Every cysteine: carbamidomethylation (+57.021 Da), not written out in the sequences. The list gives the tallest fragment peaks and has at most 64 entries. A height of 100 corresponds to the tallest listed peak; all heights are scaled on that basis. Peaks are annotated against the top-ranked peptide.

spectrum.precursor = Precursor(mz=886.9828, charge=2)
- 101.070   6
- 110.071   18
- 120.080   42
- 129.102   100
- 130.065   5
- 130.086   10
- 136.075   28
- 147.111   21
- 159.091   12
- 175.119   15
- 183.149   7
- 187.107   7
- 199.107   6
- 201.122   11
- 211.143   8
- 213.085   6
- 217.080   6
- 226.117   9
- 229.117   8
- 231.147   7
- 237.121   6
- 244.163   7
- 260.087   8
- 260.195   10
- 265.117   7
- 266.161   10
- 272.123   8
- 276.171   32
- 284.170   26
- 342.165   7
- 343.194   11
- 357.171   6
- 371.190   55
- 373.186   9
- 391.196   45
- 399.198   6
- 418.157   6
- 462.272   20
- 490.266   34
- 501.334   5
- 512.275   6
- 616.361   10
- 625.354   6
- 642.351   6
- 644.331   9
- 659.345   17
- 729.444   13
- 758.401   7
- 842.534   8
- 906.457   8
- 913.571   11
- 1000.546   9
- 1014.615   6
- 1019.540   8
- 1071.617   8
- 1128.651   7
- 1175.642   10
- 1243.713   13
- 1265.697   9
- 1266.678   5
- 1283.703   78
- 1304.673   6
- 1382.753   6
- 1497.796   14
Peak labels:
- immonium H, 110.071
- immonium F, 120.080
- y1-H2O, 129.102
- y1-NH3, 130.086
- y1, 147.111
- int SL, 201.122
- int PD, 213.085
- int LD, 229.117
- y2-H2O, 266.161
- b2, 276.171
- y2, 284.170
- int KDV, 343.194
- b3-H2O, 373.186
- b3, 391.196
- y3, 399.198
- a4, 462.272
- b4, 490.266
- y4, 512.275
- int PDSLLV, 625.354
- y11++, 642.351
- y5, 659.345
- y9, 1071.617
- y11-H2O, 1265.697
- y11-NH3, 1266.678
- y11, 1283.703
- y12, 1382.753
- y13, 1497.796
First choice: FKDVPDSLLVFLDHK, 0.99
Mods: none
Monoisotopic mass: 1771.9509 Da
Mass error: +0.1 ppm
Bond coverage: 9 of 14
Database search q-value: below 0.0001
Neutral mass: 1771.951 Da
Further peaks fit a co-eluting peptide: ASSGDLDNTAIIDQILK, charge 2, m/z 887.46; its peaks: y2 260.195, b5 418.157, y4 501.334, y5 616.361, y6 729.444, y7 842.534, y8 913.571, y9 1014.615, y10 1128.651

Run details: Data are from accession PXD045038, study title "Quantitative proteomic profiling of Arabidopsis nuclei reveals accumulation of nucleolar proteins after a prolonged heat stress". Organism of origin: Arabidopsis thaliana. The sample: strain: Col-0; material: seedling nuclei; time: 15-day-old seedlings; medium: MS medium with 1% sucrose; extract: nuclear protein extract. Protein digestion was performed with trypsin. Note that the instrument was Q Exactive Plus.